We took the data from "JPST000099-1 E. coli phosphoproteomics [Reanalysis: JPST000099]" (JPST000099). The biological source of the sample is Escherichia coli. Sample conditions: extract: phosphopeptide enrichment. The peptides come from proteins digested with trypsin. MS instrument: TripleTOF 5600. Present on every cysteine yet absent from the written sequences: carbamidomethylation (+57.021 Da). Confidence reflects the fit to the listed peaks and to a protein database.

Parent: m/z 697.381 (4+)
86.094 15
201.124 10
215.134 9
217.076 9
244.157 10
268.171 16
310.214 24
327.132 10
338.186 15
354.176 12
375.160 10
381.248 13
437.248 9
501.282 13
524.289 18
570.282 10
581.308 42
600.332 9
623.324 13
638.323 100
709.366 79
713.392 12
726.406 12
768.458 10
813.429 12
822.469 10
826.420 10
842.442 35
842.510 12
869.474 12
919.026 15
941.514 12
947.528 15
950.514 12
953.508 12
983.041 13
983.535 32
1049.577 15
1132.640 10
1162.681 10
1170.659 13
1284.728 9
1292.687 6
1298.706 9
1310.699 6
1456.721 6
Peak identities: y2 +YR = 338.19, y3 +V = 437.25, y4 +S = 524.29, y5 +G = 581.31, y6 +G = 638.32, y7 +A = 709.37, y10 +GAI = 950.51, y11 +V = 1049.58, y12 +L = 1162.68, b3 +APV = 268.17, b4 +I = 381.25, b7 +FAN = 713.39, b8 +E = 842.44, b9 +V = 941.51, b17++ = 869.47, b18++ +V = 919.03, b19++ +G = 947.53, b20++ +A = 983.04, internal PVI = 310.21, L/I immonium = 86.09
Candidates:
#1 APVIFANEVATGLFGHLVGAIAGGSVYR (confident)
PTMs: none
Monoisotopic mass: 2785.4915 Da
Matched intensity: 63%
Cleavages seen: 16 of 27
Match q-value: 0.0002
Neutral mass: 2785.495 Da